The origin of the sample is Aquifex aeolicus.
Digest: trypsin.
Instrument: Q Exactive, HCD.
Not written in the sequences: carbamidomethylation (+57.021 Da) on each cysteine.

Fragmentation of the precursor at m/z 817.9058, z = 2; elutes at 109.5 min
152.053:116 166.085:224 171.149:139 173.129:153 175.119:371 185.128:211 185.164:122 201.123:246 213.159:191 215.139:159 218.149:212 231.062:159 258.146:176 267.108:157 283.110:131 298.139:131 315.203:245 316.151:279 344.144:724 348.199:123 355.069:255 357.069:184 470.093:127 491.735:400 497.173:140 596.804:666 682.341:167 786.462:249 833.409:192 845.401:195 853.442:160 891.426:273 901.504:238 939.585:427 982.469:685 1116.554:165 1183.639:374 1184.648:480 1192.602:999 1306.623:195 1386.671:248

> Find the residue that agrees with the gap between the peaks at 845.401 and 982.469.
The gap equals 137.068 and corresponds to histidine (H), which has a residue mass of 137.059.

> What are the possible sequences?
{"DDIVPIHYSETFAK": "99%"}

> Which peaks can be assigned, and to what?
  185.164 int(IV-CO)
  201.123 y2-NH3
  213.159 int(IV)
  218.149 y2
  231.062 b2
  316.151 a3
  344.144 b3
  491.735 y8 2+
  596.804 y10 2+
  682.341 y6
  845.401 y7
  982.469 y8
  1192.602 y10

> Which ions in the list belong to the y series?
y2, y6, y7, y8 and y10.

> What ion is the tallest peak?
m/z 1192.602 is labelled y10, which refers to the last 10 residues (PIHYSETFAK), charge 1+.

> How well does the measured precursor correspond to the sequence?
Calculation gives m/z 817.9067, hence an error of -1.1 ppm.

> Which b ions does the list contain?
b2 and b3.